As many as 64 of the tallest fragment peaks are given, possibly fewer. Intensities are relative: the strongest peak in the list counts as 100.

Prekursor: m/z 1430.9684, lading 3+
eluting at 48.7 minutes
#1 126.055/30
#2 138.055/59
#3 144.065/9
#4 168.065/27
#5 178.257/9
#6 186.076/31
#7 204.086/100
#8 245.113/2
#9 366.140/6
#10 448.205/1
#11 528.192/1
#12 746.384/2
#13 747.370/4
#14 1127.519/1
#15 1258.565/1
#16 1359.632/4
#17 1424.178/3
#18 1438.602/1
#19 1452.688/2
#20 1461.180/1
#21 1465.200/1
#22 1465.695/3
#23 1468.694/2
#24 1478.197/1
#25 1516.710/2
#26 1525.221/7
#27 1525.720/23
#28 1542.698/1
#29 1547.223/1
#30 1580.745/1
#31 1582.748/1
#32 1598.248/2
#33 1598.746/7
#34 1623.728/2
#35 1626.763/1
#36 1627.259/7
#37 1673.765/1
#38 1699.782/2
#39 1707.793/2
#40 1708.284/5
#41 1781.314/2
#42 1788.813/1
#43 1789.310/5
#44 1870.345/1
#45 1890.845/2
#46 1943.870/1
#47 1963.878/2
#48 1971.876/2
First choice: none found
Measured neutral mass: 4289.883 Da

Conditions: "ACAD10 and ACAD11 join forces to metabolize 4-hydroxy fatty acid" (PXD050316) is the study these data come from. The specimen is from Homo sapiens. Sample conditions: material: cell lysate affinity pull-down; extract: anti-HA pull-down. The digest was prepared with Glu-C. Instrument used: Orbitrap Fusion Lumos. Fragmentation used: HCD.